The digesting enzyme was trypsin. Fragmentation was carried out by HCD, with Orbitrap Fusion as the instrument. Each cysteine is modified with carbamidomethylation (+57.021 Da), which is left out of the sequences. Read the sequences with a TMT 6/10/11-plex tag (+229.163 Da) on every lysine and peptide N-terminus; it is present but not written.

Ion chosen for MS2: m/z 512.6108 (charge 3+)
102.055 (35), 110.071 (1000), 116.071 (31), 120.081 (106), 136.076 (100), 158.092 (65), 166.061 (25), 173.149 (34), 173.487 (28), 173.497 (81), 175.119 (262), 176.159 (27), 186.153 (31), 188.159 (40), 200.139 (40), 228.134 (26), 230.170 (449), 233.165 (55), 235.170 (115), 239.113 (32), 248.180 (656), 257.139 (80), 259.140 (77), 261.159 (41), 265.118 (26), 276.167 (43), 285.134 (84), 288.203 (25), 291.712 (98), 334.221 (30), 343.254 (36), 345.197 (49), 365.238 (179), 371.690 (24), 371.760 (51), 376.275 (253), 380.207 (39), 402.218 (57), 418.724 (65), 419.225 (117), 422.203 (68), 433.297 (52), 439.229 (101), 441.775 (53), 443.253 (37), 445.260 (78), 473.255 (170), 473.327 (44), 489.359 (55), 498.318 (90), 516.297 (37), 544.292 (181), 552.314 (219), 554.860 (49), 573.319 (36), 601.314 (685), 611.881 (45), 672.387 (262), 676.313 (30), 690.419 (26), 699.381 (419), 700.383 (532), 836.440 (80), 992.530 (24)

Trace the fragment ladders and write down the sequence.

Precursor (3+) at m/z 512.6108: neutral mass 1534.811 Da.

Reading the y ions from the C-terminus, with water plus a proton (19.018) as the start:
y1 175.119: +156.101 = R
y2 276.167: +101.048 = T
y3 439.229: +163.062 = Y
y4 552.314: +113.085 = L/I
y5 699.381: +147.067 = F
y6 836.440: +137.059 = H
y ion 992.530: +156.090 = a mass that would fit R, or G + V
Going from the last y ion to the whole peptide (MH+): 543.29 = a mass that would fit Q + W, after taking off the terminal +229.16

b ions, from the N-terminus, starting at a proton (1.007):
b1 345.197: +344.190 = D with the terminal +229.16
b2 402.218: +57.021 = G
b3 473.255: +71.037 = A
b4 544.292: +71.037 = A
b5 601.314: +57.022 = G
b6 700.383: +99.069 = V

The peptide in the match is DGAAGVHFIYTR, at 1534.810 Da by calculation. The masses do not tell L from I, so that choice is not read from the ladders.

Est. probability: 0.99
Fragment matches: imm H 110.071; b(5) 601.314; b(6) 700.383; tag ion 230.170; y(5) 699.381; y(1) 175.119; a(6) 672.387; y(4) 552.314; b(4) 544.292; b(3) 473.255; b(7)(2+) 419.225; imm F 120.081; y(3) 439.229; imm Y 136.076; internal-HF 285.134; y(6) 836.440; internal-HF-CO 257.139; a(3) 445.260; y(2)-NH3 259.140; y(3)-NH3 422.203; y(6)(2+) 418.724; y(1)-NH3 158.092; b(2) 402.218; internal-FI-CO 233.165; b(1) 345.197; y(2) 276.167; internal-FI 261.159; a(4) 516.297; a(5) 573.319; internal-YT 265.118; internal-AGV 228.134; y(8) 992.530